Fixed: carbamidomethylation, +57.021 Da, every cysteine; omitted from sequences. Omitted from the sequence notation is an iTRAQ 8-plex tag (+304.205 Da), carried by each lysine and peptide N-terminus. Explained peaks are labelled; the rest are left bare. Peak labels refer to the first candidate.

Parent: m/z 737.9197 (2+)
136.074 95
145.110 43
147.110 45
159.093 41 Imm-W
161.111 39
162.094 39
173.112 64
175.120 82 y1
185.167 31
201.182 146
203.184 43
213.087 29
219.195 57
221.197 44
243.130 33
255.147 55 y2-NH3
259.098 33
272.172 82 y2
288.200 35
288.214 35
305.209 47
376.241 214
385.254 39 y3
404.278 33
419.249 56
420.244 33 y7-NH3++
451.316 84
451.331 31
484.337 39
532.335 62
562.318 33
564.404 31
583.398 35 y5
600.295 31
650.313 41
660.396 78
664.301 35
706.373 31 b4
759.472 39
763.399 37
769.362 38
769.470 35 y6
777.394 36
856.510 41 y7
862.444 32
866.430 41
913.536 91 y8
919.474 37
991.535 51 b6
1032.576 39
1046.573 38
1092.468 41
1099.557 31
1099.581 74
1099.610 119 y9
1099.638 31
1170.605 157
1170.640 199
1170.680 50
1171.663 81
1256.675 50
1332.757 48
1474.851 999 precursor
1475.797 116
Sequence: AWGSWVVLPR [near certain]
Monoisotopic mass: 1473.8399 Da | Explained intensity: 38% | Cleavages seen: 9 of 9 | Source protein: Rubisco accumulation factor 1 C-terminal domain-containing protein (Ahy_B02g061305, A0A445AKK3) | Organism: Arachis hypogaea | Precursor neutral mass: 1473.825 Da | Order not fixed by the main ion series: none

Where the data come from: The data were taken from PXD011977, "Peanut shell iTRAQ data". Sample from Arachis hypogaea. The sample: run type: fraction series; material: shell; extract: high-pH reversed-phase peptide fraction; itraq channels: mixed treatment conditions. Enzyme: trypsin. MS/MS acquired on TripleTOF 5600.